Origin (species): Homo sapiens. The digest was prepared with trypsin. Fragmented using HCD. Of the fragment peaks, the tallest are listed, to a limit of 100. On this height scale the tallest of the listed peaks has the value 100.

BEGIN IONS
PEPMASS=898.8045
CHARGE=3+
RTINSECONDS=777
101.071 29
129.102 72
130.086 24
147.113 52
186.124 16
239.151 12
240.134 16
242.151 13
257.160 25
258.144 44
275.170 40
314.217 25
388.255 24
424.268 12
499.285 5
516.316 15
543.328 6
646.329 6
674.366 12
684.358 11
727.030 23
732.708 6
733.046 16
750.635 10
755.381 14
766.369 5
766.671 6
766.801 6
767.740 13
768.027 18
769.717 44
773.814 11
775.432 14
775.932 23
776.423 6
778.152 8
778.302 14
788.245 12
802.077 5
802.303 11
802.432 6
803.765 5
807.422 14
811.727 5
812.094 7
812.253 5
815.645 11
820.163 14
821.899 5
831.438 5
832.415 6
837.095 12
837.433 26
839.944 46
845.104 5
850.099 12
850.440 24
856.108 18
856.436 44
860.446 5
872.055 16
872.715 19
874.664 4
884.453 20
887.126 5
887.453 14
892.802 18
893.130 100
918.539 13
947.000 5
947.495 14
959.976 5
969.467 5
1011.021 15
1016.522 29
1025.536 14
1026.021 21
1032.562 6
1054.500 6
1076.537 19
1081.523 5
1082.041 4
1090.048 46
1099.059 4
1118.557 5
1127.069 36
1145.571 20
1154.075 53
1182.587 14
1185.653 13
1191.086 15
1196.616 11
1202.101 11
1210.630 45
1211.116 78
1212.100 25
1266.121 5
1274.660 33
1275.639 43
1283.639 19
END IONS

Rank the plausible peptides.
KGKQTMQVDEHARPQTTLEQLQK [almost certain, 99%]

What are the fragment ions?
immonium Q: 101.071
y1-H2O+: 129.102
y1-NH3+: 130.086
y1+: 147.113
b2+: 186.124
int QL: 242.151
y2-H2O+: 257.160
y2-NH3+: 258.144
y2+: 275.170
b3+: 314.217
y3+: 388.255
b4-H2O+: 424.268
y4-NH3+: 499.285
y4+: 516.316
b5+: 543.328
b6+: 674.366
b13++: 755.381
y13++: 775.432
y13++ isotope: 775.932
b7+: 802.432
y14-NH3++: 831.438
y21+++: 837.095
y21+++ isotope: 837.433
y14++: 839.944
y22+++: 856.108
y22+++ isotope: 856.436
b8-NH3+: 884.453
precursor-H2O+++: 892.802
precursor-NH3+++: 893.130
y16++: 947.000
b17-H2O++: 959.976
y17++: 1011.021
b9+: 1016.522
b18++: 1025.536
y18++: 1076.537
b19-NH3++: 1081.523
b19++: 1090.048
y19-NH3++: 1118.557
y19++: 1127.069
b10+: 1145.571
b20++: 1154.075
y20-NH3++: 1182.587
y10+: 1185.653
y20++: 1191.086
b21-NH3++: 1202.101
b21++: 1210.630
b22-NH3++: 1266.121
b22++: 1274.660
y22++: 1283.639